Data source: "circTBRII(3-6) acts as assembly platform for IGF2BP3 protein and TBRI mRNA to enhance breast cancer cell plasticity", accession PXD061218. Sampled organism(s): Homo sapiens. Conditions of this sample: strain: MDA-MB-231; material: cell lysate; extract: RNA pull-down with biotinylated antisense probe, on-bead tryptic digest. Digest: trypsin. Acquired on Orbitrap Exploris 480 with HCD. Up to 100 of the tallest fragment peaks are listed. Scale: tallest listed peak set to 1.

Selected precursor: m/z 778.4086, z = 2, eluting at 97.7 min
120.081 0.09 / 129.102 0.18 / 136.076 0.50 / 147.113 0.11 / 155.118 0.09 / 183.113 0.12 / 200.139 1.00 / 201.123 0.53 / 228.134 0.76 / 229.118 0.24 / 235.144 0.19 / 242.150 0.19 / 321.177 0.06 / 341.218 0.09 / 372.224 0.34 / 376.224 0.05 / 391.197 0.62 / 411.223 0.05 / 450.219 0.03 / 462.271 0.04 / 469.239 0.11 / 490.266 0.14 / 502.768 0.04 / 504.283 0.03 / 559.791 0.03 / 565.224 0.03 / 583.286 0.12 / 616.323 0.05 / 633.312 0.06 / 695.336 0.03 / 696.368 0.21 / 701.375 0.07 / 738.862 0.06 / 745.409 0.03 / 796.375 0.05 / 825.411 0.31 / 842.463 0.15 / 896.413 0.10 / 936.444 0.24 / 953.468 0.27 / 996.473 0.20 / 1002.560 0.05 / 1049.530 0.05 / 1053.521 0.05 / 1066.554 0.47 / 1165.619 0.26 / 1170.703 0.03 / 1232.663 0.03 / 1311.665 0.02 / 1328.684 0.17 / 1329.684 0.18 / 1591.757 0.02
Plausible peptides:
#1 NIYVLQELD(-h2o)NPGAK, 90%
Modifications: dehydration on D9 | Elemental formula: C70H110N18O22 | Calculated mass: 1554.8042 Da | Mass error: -1.0 ppm | Share of listed intensity explained: 79% | Cleavages seen: 9 of 13 | From protein: X-ray repair cross-complementing protein 6 (XRCC6, P12956) | Position in protein: 101-114 | Measured neutral mass: 1554.803 Da
Explained peaks: 200.14 [a2]; 228.13 [b2]; 391.20 [b3]; 201.12 [y2-NH3]; 136.08 [immonium Y]; 1066.55 [y10]; 372.22 [y4]; 825.41 [y8]; 953.47 [y9]; 1165.62 [y11]; 936.44 [y9-NH3]; 696.37 [y7]; 242.15 [internal-LQ]; 1329.68 [y12 M+1]; 129.10 [y1-H2O]; 1328.68 [y12]; 490.27 [b4]; 583.29 [y6]; 147.11 [y1]; 469.24 [y5-NH3]; 341.22 [internal-VLQ]; 376.22 [internal-IYV]; 1049.53 [y10-NH3]; 1053.52 [b9-NH3]; 462.27 [a4]; 504.28 [internal-YVLQ]; 1311.67 [y12-NH3]